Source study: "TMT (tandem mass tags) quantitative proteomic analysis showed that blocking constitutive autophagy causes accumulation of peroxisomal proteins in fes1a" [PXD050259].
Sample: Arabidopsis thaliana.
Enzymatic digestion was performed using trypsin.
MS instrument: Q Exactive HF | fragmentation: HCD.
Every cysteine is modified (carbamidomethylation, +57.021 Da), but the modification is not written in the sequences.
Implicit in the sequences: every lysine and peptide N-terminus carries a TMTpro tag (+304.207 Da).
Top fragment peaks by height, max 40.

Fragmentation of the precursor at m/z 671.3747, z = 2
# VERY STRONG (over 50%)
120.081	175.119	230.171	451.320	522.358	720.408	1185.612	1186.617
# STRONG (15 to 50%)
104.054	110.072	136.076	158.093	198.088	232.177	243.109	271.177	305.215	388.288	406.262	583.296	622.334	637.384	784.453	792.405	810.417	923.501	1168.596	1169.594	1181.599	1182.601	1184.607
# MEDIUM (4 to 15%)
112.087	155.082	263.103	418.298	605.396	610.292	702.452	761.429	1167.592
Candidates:
1. TTDTSLMLR - 0.99
Mods: only the fixed ones | Elemental formula: C50[13C]7H101N13[15N]2O19S | Matched intensity: 32% | Backbone bonds with an ion: 5 of 8 | Order not fixed by the main ion series: T2-D3, T4-S5, M7-L8
Peak labels:
- 175.119: y1
- 720.408: y6
- 305.215: tag ion
- 810.417: b5
- 406.262: b1
- 622.334: b3
- 271.177: y2-NH3
- 923.501: b6
- 158.093: y1-NH3
- 792.405: b5-H2O
- 104.054: immonium M
- 112.087: immonium R-NH3